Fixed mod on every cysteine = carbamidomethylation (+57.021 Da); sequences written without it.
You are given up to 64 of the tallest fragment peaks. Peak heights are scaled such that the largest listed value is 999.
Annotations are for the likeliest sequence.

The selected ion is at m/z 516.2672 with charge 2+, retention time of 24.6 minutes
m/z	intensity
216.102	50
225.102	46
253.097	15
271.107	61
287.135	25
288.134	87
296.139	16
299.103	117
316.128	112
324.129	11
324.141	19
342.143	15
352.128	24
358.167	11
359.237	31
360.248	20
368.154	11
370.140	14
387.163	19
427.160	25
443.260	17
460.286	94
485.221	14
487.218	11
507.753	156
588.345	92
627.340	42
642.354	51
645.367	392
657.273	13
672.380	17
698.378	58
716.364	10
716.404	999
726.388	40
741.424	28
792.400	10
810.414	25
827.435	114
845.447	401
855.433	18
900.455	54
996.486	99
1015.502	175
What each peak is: 287.135 -> int. GQT, 288.134 -> a2, 316.128 -> b2, 359.237 -> y3, 387.163 -> b3, 443.260 -> y4-NH3, 460.286 -> y4, 507.753 -> parent-NH3++, 588.345 -> y5, 645.367 -> y6, 716.404 -> y7, 827.435 -> y8-H2O, 845.447 -> y8
Suggested sequence: WEAGQTLAR, almost certain
PTMs: none | Error: +0.2 ppm | Bonds covered: 6 of 8 | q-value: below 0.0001 | Protein match: Aminopeptidase N (pepN, P37893) | Location: 560-568 | Protein's organism: Caulobacter vibrioides | Neutral mass: 1030.520 Da | Order not fixed by the main ion series: L7-R9

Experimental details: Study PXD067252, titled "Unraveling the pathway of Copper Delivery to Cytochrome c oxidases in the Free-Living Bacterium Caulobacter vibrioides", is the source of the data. Sampled organism(s): Caulobacter vibrioides NA1000. Sample details: strain: NA1000; material: whole cells. Proteolytic enzyme: trypsin. The peptides were measured on timsTOF Pro.